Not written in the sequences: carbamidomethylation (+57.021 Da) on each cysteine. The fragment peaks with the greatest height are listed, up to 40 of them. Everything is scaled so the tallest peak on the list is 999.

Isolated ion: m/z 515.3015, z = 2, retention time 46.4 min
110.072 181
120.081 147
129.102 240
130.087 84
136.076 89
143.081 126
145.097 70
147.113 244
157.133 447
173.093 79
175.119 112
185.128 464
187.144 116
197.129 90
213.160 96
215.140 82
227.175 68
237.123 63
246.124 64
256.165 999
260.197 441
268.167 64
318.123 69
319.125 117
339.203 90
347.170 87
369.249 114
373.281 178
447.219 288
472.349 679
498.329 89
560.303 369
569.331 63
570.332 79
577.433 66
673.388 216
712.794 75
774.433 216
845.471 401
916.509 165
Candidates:
#1 LAATILGNEK (prob. 99%)
PTMs: none; Molecular formula: C45H80N12O15; Mass error: +1.8 ppm; Intensity explained: 63%; Bonds covered: 7 of 9; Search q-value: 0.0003; Source protein: aspartate transaminase (A0A0F7SQP0); Location: 318-327; Organism: Phaffia rhodozyma
Fragment ions:
110.072 181 ?
120.081 147 ?
129.102 240 y1-H2O
130.087 84 y1-NH3
136.076 89 ?
143.081 126 internal AA
145.097 70 internal AT-CO
147.113 244 y1
157.133 447 a2
173.093 79 internal AT
175.119 112 ?
185.128 464 b2
187.144 116 internal TI-CO
197.129 90 internal TI-H2O
213.160 96 ?
215.140 82 internal TI
227.175 68 internal IL
237.123 63 ?
246.124 64 ?
256.165 999 b3
260.197 441 ?
268.167 64 ?
318.123 69 ?
319.125 117 ?
339.203 90 b4-H2O
347.170 87 ?
369.249 114 ?
373.281 178 ?
447.219 288 y4
472.349 679 ?
498.329 89 ?
560.303 369 y5
569.331 63 ?
570.332 79 ?
577.433 66 ?
673.388 216 y6
712.794 75 ?
774.433 216 y7
845.471 401 y8
916.509 165 y9

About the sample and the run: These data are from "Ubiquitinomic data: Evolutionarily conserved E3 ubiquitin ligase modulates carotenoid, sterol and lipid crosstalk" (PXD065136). The biological source of the sample is Phaffia rhodozyma. Sample conditions: strain: CBS 6938; material: cells; time: 12 h culture; extract: K-ε-GG ubiquitin remnant peptide enrichment. Digestion of the proteins employed trypsin. Fragmentation was carried out by HCD, with Q Exactive HF-X as the instrument.